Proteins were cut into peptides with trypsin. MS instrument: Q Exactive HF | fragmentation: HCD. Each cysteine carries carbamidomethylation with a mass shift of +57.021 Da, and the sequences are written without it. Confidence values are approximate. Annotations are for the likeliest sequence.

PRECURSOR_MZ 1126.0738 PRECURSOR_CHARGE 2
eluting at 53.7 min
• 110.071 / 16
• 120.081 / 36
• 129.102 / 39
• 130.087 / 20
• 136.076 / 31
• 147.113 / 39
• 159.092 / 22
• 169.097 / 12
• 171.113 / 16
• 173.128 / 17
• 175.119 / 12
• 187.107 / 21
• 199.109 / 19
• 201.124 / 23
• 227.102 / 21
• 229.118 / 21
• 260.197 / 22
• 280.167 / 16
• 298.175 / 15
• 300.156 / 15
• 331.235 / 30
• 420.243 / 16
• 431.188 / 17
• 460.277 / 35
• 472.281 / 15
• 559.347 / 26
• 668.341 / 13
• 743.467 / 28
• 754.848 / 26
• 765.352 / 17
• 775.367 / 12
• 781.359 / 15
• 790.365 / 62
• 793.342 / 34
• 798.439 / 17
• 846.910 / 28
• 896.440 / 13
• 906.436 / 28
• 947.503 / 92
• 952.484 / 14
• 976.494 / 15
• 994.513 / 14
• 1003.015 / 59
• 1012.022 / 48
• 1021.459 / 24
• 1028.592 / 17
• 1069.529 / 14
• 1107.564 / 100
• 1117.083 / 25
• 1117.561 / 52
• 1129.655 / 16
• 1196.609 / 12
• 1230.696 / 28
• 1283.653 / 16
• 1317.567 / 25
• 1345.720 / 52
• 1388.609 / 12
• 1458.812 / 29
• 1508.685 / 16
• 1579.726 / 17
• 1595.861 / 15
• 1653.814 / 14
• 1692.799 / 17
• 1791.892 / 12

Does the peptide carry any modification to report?
No modification to report.

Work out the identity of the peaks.
ion	m/z
Imm-H	110.071
y1-H2O	129.102
y1-NH3	130.087
y1	147.113
internal GL	171.113
internal EP-CO	199.109
a2	201.124
internal EP	227.102
b2	229.118
y2	260.197
internal LDA	300.156
y3	331.235
y4	460.277
y5	559.347
y7	743.467
b14^2	754.848
a7	765.352
b15-H2O^2	781.359
b15^2	790.365
b7	793.342
y15^2	798.439
b16^2	846.910
b17^2	896.440
b8	906.436
y18^2	947.503
y19-H2O^2	1003.015
y19^2	1012.022
b9	1021.459
y10	1028.592
y20^2	1069.529
precursor-H2O^2	1117.083
precursor-NH3^2	1117.561
y11	1129.655
y12	1230.696
y13	1345.720
y14	1458.812
b14	1508.685
b15	1579.726
y15	1595.861
b16	1692.799
b17	1791.892

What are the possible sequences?
LDEPSNHLDTTGLDALVEALK
Confidence in the match: almost certain

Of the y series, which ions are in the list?
y1, y2, y3, y4, y5, y7, y10, y11, y12, y13, y14, y15, y18, y19 and y20.